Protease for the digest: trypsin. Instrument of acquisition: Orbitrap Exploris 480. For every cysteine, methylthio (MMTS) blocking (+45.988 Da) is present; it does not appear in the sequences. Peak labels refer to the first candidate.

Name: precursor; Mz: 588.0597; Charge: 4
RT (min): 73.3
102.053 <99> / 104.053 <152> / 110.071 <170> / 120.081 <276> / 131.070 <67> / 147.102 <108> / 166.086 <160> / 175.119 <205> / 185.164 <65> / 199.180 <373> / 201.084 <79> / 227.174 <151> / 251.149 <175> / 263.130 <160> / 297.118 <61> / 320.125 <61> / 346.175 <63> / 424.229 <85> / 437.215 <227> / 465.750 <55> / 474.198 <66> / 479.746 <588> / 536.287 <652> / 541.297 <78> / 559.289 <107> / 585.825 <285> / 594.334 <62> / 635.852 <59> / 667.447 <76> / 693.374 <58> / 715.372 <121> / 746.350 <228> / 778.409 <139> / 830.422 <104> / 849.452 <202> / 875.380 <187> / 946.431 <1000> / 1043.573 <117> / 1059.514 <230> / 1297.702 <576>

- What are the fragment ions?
  y1 at 175.119; y3 at 437.215; y4 at 536.287; y6 at 778.409; y7 at 849.452; b2 at 251.149; b6 at 693.374; b7 at 830.422; b8^2 at 479.746; b10^2 at 585.825; b12^2 at 715.372; immonium E at 102.053; immonium M at 104.053; immonium H at 110.071; immonium F at 120.081

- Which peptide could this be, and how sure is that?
  HLVQTNHQIVQMAAELVFDR, 99%

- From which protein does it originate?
  Vitellogenin (W6I1T1, Acipenser ruthenus), residues 186 to 205; the same sequence is also encoded elsewhere (other genes: 2).

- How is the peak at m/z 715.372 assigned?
  What appears at m/z 715.372 is b12^2, namely the first 12 residues (HLVQTNHQIVQM), charge 2+.

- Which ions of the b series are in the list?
  b2, b6, b7, b8, b10 and b12.

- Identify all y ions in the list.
  y1, y3, y4, y6 and y7.